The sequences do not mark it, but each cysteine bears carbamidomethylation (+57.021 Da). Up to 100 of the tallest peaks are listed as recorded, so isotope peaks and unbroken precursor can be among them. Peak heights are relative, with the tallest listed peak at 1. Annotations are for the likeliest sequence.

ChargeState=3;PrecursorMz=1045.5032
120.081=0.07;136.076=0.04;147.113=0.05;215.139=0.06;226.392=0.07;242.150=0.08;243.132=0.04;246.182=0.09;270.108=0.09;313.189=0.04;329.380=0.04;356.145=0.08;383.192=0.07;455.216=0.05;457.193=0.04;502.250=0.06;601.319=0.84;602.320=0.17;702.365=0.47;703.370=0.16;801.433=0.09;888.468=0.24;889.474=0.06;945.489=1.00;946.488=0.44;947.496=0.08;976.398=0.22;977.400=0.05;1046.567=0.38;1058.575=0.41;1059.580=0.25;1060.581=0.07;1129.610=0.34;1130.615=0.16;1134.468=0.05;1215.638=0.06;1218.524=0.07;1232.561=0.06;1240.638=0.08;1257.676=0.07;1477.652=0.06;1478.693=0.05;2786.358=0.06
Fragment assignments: 147.113 -> y1 +K | 246.182 -> y2 +V | 601.319 -> y5 +PEE | 702.365 -> y6 +T | 801.433 -> y7 +V | 888.468 -> y8 +S | 945.489 -> y9 +G | 1058.575 -> y10 +L | 1129.610 -> y11 +A | 1257.676 -> y12 +Q | 976.398 -> b9 | 1134.468 -> b11 +SA | 1477.652 -> b14 +TEL | 1240.638 -> y12-NH3 | 215.139 -> int TL | 242.150 -> int QI | 243.132 -> int EL | 313.189 -> int LQA | 356.145 -> int PEE | 455.216 -> int PEEV | 457.193 -> int TPEE | 120.081 -> immonium F | 602.320 -> y5 M+1 | 703.370 -> y6 M+1 | 889.474 -> y8 M+1 | 946.488 -> y9 M+1 | 947.496 -> y9 M+2 | 977.400 -> b9 M+1 | 1059.580 -> y10 M+1 | 1060.581 -> y10 M+2 | 1130.615 -> y11 M+1
Matches:
  FDENGDGQISATELGETLQALGSVTPEEVK [0.90]
Matched intensity: 85%
Source protein: EF-hand domain-containing protein (LOC101252843, A0A3Q7F0Y7)
Location: 20-49
Measured neutral mass: 3133.488 Da

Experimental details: The origin of the sample is Solanum lycopersicum. Protease: trypsin. Spectra were acquired on Q Exactive.